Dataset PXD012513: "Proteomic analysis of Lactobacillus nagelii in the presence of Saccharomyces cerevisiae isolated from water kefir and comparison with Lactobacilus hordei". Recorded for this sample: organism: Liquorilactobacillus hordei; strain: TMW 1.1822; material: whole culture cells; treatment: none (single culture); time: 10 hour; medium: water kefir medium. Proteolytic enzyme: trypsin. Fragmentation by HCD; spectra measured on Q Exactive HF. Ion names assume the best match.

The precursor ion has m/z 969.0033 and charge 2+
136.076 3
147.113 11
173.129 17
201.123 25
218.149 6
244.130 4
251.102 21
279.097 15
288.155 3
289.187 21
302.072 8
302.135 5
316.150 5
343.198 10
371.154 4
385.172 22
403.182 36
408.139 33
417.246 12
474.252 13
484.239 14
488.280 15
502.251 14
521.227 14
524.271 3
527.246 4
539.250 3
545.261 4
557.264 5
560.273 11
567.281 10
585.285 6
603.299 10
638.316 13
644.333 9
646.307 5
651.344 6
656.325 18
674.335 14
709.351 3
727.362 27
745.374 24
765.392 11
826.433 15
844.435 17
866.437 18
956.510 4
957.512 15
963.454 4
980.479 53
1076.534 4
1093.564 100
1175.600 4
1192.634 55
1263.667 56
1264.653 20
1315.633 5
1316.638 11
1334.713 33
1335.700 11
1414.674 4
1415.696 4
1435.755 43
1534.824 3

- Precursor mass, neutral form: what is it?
  The m/z less the proton mass (1.00728), all multiplied by 2, is 1935.992 Da.

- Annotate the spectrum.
  y1 +K (147.113) | y2 +A (218.149) | y3 +A (289.187) | y4 +Q (417.246) | y5 +A (488.280) | y6 +Y (651.344) | y7 +N (765.392) | y8 +T (866.437) | y9 +N (980.479) | y10 +I (1093.564) | y11 +V (1192.634) | y12 +A (1263.667) | y13 +A (1334.713) | y14 +T (1435.755) | y15 +V (1534.824) | b2 +SL (201.123) | b3 +S (288.155) | b4 +D (403.182) | b5 +V (502.251) | b6 +T (603.299) | b7 +A (674.335) | b8 +A (745.374) | b9 +V (844.435) | y9-NH3 (963.454) | y10-NH3 (1076.534) | y11-NH3 (1175.600) | b4-H2O (385.172) | b5-H2O (484.239) | b6-H2O (585.285) | b7-H2O (656.325) | b8-H2O (727.362) | b9-H2O (826.433) | a2 (173.129) | a5 (474.252) | int. TAA (244.130) | int. SDV (302.135) | int. LSD (316.150) | int. VTAA (343.198) | Y immonium (136.076)

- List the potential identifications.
  SLSDVTAAVINTNYAQAAK
Match confidence: 99%
Probable co-eluting peptide: DYELVENDPSLVSYYK, charge 2, m/z 967.45; its peaks: b2 (279.097) | b3 (408.139) | b4 (521.227) | y4 (560.273) | y8 (956.510)